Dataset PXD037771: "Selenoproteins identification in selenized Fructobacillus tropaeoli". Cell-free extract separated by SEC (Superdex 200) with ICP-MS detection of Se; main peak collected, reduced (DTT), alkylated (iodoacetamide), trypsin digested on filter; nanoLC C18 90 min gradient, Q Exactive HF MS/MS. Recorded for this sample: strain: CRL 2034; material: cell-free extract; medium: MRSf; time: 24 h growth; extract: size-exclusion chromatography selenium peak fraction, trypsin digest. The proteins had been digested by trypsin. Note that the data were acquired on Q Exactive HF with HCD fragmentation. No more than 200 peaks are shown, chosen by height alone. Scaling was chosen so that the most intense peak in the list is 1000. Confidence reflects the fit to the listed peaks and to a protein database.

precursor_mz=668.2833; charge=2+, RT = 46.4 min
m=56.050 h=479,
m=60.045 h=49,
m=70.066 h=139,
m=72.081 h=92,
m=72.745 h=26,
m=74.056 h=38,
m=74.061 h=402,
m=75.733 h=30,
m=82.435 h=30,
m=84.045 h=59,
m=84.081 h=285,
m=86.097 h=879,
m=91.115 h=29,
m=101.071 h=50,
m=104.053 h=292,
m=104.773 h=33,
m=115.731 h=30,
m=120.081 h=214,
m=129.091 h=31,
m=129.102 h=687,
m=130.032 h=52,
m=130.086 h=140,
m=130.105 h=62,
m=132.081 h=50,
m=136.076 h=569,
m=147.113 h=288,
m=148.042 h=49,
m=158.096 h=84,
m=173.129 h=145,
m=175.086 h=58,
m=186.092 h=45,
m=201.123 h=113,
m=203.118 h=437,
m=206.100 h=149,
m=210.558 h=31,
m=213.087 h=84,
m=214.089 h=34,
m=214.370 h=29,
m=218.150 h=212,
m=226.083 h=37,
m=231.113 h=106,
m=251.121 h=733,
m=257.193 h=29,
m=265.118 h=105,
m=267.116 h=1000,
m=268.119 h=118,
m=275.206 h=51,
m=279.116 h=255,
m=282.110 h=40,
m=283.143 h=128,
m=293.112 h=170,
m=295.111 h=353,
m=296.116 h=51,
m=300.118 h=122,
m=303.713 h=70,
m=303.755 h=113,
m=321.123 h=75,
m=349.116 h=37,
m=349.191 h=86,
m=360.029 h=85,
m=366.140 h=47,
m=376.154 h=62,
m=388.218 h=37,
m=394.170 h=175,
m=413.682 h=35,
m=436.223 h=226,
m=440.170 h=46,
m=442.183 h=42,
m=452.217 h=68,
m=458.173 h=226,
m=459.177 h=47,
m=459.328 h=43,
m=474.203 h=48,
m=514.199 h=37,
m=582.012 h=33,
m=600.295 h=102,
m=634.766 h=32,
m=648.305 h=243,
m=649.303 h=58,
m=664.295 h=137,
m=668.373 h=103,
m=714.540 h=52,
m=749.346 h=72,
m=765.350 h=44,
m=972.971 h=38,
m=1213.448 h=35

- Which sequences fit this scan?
  M(ox)FYETPDSMAK
Match probability: 99%

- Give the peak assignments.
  [(147.11, "y1"), (218.15, "y2"), (349.19, "y3"), (436.22, "y4"), (648.31, "y6"), (749.35, "y7"), (295.11, "b2"), (458.17, "b3"), (129.10, "y1-H2O"), (130.09, "y1-NH3"), (201.12, "y2-NH3"), (231.11, "b2-CH4SO"), (440.17, "b3-H2O"), (267.12, "a2"), (282.11, "PDS-H2O internal"), (300.12, "PDS internal"), (60.05, "imm. S"), (70.07, "imm. P"), (74.06, "imm. T"), (84.05, "imm. E-H2O"), (84.08, "imm. K-NH3"), (104.05, "imm. M"), (120.08, "imm. F"), (136.08, "imm. Y"), (130.11, "y1-H2O 13C"), (268.12, "a2 13C"), (296.12, "b2 13C"), (459.18, "b3 13C"), (649.30, "y6 13C")]

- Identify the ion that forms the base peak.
  m/z 267.116 corresponds to a2, i.e. the first 2 residues (MF), charge 1+, minus CO.

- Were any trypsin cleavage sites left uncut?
  The peptide contains none.

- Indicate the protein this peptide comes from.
  NAD(FAD)-dependent dehydrogenase (FTRO_0010940, A0A3F3GW58), residues 58 to 68 (other genes whose proteins hold it: 1).